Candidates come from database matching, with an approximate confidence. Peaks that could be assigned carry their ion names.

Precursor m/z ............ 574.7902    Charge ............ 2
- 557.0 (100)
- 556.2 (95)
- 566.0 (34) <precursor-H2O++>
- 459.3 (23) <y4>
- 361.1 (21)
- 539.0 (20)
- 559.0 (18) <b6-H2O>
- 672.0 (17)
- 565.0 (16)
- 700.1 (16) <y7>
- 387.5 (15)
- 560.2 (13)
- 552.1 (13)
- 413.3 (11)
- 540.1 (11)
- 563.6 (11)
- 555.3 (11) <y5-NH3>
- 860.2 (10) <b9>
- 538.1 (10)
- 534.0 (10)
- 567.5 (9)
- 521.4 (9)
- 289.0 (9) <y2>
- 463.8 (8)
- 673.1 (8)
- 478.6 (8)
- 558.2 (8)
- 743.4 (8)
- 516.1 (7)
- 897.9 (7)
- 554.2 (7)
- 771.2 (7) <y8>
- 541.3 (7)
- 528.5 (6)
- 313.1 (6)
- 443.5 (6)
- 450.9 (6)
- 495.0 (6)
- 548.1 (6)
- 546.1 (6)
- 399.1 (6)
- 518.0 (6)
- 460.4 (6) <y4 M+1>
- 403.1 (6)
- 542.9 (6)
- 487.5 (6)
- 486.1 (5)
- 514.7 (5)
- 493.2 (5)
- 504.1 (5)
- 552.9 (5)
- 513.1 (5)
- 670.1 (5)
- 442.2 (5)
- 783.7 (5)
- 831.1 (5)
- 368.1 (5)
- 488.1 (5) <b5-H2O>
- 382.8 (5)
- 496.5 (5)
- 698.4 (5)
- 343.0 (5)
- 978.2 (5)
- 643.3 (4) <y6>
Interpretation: ETM(ox)AGALAVNR
Conf.: 99%
Theoretical neutral mass: 1147.5656 Da | Explained intensity: 19% | Backbone bonds with an ion: 5 of 10 | Neutral mass: 1147.566 Da

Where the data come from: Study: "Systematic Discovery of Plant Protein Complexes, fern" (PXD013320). Organism(s): Ceratopteris richardii. Conditions of this sample: run type: fraction series; material: frond extract; extract: native extract, size exclusion chromatography. Proteins were subjected to digestion with trypsin. Which instrument? Orbitrap Fusion. Fragment masses are of low resolution, good to about 0.5 m/z.